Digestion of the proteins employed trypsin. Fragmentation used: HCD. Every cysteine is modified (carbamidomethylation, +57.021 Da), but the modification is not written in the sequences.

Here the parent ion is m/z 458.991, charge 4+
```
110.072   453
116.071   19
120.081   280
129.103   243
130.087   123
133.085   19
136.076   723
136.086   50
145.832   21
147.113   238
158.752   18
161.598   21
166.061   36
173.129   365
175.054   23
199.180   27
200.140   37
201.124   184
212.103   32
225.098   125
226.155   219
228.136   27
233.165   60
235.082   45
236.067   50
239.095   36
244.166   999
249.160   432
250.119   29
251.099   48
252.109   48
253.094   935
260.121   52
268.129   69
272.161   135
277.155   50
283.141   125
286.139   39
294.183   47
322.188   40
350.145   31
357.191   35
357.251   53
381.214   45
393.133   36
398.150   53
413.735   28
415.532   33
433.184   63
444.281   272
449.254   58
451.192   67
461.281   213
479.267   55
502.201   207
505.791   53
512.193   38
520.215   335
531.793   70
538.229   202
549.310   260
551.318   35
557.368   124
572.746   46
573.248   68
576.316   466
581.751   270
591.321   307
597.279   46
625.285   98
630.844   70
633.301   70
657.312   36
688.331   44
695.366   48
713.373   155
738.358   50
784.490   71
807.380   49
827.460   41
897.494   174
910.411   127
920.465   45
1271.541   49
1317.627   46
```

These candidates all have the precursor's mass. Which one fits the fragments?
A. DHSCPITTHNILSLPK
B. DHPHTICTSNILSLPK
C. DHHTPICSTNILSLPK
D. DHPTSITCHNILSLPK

DHPTSITCHNILSLPK (D). Matches (b and y ions) = 8 for A, 8 for B, 7 for C and 11 for D.

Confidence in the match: 0.99
Explained peaks:
110.072	immonium H
129.103	y1-H2O
130.087	y1-NH3
147.113	y1
225.098	a2
226.155	y2-H2O
235.082	b2-H2O
244.166	y2
253.094	b2
268.129	int. PTS-H2O
286.139	int. PTS
350.145	b3
357.251	y3
433.184	b4-H2O
444.281	y4
451.192	b4
461.281	y8²⁺
520.215	b5-H2O
538.229	b5
557.368	y5
573.248	b10-H2O²⁺
633.301	b6-H2O
784.490	y7